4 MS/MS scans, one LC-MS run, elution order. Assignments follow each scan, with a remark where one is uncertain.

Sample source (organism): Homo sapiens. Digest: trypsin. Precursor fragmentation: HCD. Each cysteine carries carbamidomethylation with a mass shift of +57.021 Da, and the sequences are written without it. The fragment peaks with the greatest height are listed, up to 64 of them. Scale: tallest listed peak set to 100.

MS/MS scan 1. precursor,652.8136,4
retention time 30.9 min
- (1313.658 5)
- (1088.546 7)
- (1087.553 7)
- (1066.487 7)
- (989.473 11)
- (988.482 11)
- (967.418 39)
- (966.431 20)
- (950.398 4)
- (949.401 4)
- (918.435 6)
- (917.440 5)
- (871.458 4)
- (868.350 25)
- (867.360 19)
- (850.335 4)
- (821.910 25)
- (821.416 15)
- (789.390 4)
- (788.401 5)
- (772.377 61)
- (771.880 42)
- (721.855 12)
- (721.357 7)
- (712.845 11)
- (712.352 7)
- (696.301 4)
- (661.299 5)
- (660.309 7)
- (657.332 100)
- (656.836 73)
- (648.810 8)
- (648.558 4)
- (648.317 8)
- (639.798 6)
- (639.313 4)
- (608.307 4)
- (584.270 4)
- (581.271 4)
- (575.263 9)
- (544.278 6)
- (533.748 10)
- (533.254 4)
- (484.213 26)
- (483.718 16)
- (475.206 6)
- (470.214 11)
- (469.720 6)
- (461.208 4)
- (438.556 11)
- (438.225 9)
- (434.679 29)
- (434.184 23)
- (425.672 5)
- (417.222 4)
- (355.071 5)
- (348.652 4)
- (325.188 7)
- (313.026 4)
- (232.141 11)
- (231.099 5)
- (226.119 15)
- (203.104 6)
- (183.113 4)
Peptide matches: {"KGHEEN[+0.9840]GDVVTEPQVAEKNEANGR": "99%"}
Peak identities:
y12^2 13C: 657.332
y12^2: 656.836
y14^2 13C: 772.377
y14^2: 771.880
b9: 967.418
b8^2: 434.679
b9^2: 484.213
b8: 868.350
y15^2 13C: 821.910
internal PQ: 226.119
y15^2: 821.416
y13^2 13C: 721.855
y12^3 13C: 438.556
y2: 232.141
y13-17^2: 712.845
y9: 988.482
b10^2: 533.748
y12^3: 438.225
b11-18^2: 575.263
p-17^4 13C: 648.810
p-18^4: 648.317
y6: 660.309
y13^2: 721.357
y13-18^2: 712.352
b10: 1066.487
y10: 1087.553
internal PQV: 325.188
b9-18^2: 475.206
y10^2: 544.278
internal TE-28: 203.104
y7: 788.401
b8-18^2: 425.672
internal TE: 231.099
y8: 917.440
b11^2: 584.270
b8-18: 850.335
b5: 581.271
p-17^4: 648.558
b6: 696.301
y4: 417.222
b9-17: 950.398
b9-18: 949.401
b6^2: 348.652
y11^2: 608.307

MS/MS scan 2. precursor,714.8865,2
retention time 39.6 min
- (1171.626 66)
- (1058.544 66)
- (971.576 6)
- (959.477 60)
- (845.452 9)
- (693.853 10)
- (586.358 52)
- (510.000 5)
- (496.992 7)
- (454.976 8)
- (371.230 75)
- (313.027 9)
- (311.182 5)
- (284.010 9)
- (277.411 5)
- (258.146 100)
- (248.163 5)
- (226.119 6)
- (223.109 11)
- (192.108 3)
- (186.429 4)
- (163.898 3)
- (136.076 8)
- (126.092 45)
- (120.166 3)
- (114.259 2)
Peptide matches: {"[+42.0106]-SKLVDEEPQLTK": "75%", "SK[+42.0106]LVDEEPQLTK": "15%"}
Positional isomers that this scan does not fully resolve.
Peak identities (first sequence):
b2: 258.146
b3: 371.230
y10: 1171.626
y9: 1058.544
y8: 959.477
y5: 586.358
internal PQ: 226.119
y2: 248.163

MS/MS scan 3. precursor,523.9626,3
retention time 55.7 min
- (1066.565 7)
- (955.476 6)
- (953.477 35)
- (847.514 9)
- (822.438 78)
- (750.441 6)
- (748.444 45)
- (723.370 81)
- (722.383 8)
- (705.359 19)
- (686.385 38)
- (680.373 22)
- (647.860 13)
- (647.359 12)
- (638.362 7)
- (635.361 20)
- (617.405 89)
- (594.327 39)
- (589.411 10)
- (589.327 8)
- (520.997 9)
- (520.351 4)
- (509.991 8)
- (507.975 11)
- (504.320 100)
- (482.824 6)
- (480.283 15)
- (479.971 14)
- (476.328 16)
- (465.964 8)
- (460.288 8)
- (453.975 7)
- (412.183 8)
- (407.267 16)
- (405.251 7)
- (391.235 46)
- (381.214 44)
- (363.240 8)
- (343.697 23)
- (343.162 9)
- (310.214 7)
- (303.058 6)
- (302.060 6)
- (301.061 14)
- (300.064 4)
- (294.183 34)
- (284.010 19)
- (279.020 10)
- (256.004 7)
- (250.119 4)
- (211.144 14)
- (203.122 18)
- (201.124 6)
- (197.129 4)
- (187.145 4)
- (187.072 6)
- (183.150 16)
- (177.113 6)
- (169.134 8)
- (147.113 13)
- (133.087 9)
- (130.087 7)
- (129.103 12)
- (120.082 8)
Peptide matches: {"IPPPVIMVQ[+0.9840]NVSFK": "98%"}
Peak identities:
b5: 504.320
b6: 617.405
y6: 723.370
y7: 822.438
internal PPPV: 391.235
b7: 748.444
y3: 381.214
y5: 594.327
y8: 953.477
y2: 294.183
y12^2: 680.373
internal PPPVIM: 635.361
y6-18: 705.359
a2: 183.150
internal PPVI: 407.267
a5: 476.328
y4: 480.283
b2: 211.144
y1: 147.113
y1-18: 129.103
a6: 589.411
internal VQ[+0.9840]N: 343.162
b8: 847.514
imm F: 120.082
internal PV-28: 169.134
internal PVI: 310.214
b4: 405.251
y1-17: 130.087
y9: 1066.565
internal PV: 197.129

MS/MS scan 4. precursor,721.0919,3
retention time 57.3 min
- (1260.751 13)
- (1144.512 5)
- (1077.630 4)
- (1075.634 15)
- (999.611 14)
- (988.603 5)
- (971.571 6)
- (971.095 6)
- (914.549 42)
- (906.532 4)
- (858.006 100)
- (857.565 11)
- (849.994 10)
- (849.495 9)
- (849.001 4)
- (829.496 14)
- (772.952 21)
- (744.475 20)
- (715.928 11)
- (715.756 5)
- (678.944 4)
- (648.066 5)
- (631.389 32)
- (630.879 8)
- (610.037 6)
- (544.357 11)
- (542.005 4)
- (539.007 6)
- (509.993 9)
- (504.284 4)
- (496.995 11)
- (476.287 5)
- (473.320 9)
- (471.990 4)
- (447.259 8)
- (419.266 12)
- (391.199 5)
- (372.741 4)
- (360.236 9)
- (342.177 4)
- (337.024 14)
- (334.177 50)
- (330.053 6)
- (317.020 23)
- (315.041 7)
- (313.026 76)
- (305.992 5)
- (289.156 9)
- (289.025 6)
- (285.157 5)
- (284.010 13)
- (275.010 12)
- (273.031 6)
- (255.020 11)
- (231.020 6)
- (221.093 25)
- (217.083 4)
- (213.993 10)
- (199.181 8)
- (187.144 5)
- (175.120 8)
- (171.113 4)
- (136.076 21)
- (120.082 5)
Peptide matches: {"YGLIGLNGIGKSMLLSAIGKR": "99%"}
Peak identities:
y17^2: 858.006
b3: 334.177
y18^2: 914.549
y6: 631.389
b2: 221.093
y15^2: 772.952
imm Y: 136.076
y7: 744.475
y10: 1075.634
y16^2: 829.496
y20^2: 999.611
y12: 1260.751
a4: 419.266
y14^2: 715.928
y8: 857.565
y5: 544.357
y17-17^2 13C: 849.994
y4: 473.320
y3: 360.236
y17-17^2: 849.495
y1: 175.120
y12^2: 630.879
b4: 447.259
y9-17: 971.571
y19^2: 971.095
y18^3: 610.037
internal GLN: 285.157
y9: 988.603
a5: 476.287
y7^2: 372.741
internal GLNG: 342.177
b5: 504.284
y17-18^2: 849.001
internal GL: 171.113